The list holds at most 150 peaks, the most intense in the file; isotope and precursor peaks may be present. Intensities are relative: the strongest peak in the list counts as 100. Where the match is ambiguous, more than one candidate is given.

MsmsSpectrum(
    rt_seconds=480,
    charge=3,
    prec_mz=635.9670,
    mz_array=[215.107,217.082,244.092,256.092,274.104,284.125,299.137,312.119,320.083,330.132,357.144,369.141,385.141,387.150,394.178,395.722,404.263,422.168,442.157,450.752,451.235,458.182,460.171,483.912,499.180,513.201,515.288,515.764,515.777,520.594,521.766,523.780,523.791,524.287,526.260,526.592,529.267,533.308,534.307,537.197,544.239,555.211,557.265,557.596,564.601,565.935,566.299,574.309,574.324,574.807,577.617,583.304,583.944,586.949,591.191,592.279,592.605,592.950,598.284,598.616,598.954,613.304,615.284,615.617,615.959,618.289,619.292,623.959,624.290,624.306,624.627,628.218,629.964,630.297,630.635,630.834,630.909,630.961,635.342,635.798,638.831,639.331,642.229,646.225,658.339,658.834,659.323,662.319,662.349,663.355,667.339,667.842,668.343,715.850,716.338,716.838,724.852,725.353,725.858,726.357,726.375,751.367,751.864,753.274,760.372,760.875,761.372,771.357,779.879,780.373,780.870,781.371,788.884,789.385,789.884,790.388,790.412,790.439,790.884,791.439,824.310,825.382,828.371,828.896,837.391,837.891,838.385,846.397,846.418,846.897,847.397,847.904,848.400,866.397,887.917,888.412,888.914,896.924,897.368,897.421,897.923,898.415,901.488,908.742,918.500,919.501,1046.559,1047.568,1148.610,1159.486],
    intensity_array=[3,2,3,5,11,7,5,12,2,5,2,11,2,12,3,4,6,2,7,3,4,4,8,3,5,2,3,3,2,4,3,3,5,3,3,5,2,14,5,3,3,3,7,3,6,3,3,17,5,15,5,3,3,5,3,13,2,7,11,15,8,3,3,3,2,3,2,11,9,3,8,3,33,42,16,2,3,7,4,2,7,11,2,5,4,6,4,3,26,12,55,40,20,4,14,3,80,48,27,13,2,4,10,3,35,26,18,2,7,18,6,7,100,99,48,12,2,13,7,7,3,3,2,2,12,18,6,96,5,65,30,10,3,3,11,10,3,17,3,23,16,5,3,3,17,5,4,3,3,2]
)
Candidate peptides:
1. AT(fo)DAADGETQQKEETKR	tentative
2. (fo)-ATDAADGETQQKEETKR	tentative
Same sequence; the site is what is uncertain.
Protein match: Dynein light chain (EDS130_LOCUS6120, A0A813UEE4)
Residues: 2-18
Observed mass: 1904.879 Da
Peak identities (first sequence):
244.092 → internal-ADG
369.141 → b4-H2O
387.150 → b4
395.722 → y6^2+
404.263 → y3
450.752 → y7-H2O^2+
451.235 → y7-NH3^2+
458.182 → b5
515.288 → y4-H2O
523.780 → y8^2+
533.308 → y4
534.307 → y4 isotope
555.211 → b6-H2O
574.309 → y9^2+
574.807 → y9^2+ isotope
629.964 → precursor-H2O^3+
630.297 → precursor-NH3^3+
630.635 → precursor-NH3^3+ isotope
638.831 → y10^2+
639.331 → y10^2+ isotope
658.339 → y11-H2O^2+
658.834 → y11-NH3^2+
662.349 → y5
663.355 → y5 isotope
667.339 → y11^2+
667.842 → y11^2+ isotope
668.343 → y11^2+ 2nd isotope
715.850 → y12-H2O^2+
716.338 → y12-NH3^2+
716.838 → y12-NH3^2+ isotope
724.852 → y12^2+
725.353 → y12^2+ isotope
725.858 → y12^2+ 2nd isotope
726.357 → y12^2+ 3rd isotope
751.367 → y13-H2O^2+
751.864 → y13-NH3^2+
760.372 → y13^2+
760.875 → y13^2+ isotope
761.372 → y13^2+ 2nd isotope
790.439 → y6
791.439 → y6 isotope
866.397 → b16^2+
901.488 → y7-NH3
918.500 → y7
919.501 → y7 isotope
1046.559 → y8
1047.568 → y8 isotope

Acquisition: Material from Adineta vaga was analysed. Sample conditions: material: whole animal soluble protein extract. enzyme=trypsin. MS instrument: timsTOF Pro.